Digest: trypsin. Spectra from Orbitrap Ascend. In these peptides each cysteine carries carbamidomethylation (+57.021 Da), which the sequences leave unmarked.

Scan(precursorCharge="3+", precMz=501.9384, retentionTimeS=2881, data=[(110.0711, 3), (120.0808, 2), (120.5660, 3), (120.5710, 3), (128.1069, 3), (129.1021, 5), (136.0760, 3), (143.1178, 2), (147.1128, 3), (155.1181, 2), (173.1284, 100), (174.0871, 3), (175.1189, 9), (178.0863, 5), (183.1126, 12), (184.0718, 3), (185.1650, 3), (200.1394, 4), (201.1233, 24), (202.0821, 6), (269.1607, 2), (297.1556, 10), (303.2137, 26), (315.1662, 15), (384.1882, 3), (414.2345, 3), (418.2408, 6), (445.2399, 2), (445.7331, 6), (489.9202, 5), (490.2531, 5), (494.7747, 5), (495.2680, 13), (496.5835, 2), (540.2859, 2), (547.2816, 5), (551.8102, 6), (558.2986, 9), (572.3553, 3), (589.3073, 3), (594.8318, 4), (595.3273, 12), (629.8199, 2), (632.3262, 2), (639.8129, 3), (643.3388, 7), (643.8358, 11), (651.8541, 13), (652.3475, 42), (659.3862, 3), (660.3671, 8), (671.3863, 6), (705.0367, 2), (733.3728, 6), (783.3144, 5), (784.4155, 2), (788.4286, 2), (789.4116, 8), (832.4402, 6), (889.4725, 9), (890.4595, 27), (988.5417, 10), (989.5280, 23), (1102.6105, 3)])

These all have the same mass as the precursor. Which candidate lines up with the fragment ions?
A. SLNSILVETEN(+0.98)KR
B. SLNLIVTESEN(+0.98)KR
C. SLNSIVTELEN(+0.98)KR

C
b and y ions matched: 12 for A, 8 for B and 16 for C.

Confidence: very high
Fragment assignments: a2 (173.1284), NS-CO internal (174.0871), y1 (175.1189), b2-H2O (183.1126), NS-H2O internal (184.0718), b2 (201.1233), NS internal (202.0821), b3-H2O (297.1556), y2 (303.2137), b3 (315.1662), b4-H2O (384.1882), NSIV internal (414.2345), y3 (418.2408), y7 2+ (445.7331), y8 2+ (495.2680), y4 (547.2816), y9 2+ (551.8102), y10 2+ (595.3273), y5-NH3 (643.3388), y11-NH3 2+ (643.8358), y11 2+ (652.3475), y5 (660.3671), y6 (789.4116), y7 (890.4595), y8 (989.5280), y9 (1102.6105)